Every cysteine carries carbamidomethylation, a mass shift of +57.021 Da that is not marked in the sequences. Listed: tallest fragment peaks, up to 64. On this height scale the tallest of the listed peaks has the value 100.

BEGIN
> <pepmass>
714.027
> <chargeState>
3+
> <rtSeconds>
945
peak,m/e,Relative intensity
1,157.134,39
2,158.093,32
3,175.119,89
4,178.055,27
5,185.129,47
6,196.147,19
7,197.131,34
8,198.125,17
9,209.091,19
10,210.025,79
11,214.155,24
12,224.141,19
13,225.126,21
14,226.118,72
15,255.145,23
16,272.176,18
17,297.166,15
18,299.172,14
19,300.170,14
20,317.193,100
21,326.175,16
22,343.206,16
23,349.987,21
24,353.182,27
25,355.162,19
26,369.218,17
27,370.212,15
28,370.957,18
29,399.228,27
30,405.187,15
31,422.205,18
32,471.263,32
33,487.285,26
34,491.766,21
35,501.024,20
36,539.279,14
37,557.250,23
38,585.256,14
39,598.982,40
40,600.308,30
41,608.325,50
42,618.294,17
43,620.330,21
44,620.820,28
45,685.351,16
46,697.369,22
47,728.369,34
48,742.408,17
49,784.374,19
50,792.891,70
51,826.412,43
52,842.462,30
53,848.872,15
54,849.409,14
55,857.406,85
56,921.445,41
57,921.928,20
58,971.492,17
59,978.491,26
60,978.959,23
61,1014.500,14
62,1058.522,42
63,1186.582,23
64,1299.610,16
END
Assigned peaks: y1+ +R (175.119); y2+ +P (272.176); y3+ +A (343.206); y4+ +Q (471.263); y5+ +E (600.308); y7+ +PE (826.412); y8++ +R (491.766); y10++ +KE (620.330); y12++ +SE (728.369); y13++ +E (792.891); y14++ +E (857.406); y15++ +K (921.445); y16++ +N (978.491); b2+ +LA (185.129); b3+ +N (299.172); b6+ +KEE (685.351); y1-NH3+ (158.093); y2-NH3+ (255.145); y7-NH3++ (405.187); y13-NH3++ (784.374); b5-NH3+ (539.279); b12-H2O++ (697.369); a2+ (157.134)
Likeliest peptide: LANKEESEKERPEEQAPR (confidence 0.99)
Modified residues: none
Elemental formula: C88H146N28O34
Species: Mus musculus
Precursor neutral mass: 2139.059 Da
Probably mixed in: QLQSEQPQTAAAR (2+, m/z 714.37): y3+ (317.193); b3+ (370.212); y9+ (971.492); y10+ (1058.522); y11+ (1186.582)

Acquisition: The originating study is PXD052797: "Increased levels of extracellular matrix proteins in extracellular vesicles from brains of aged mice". Sample from Mus musculus. Conditions of this sample: strain: C57BL/6J; material: brain extracellular vesicles. The protease used was trypsin. Source instrument: Q Exactive HF.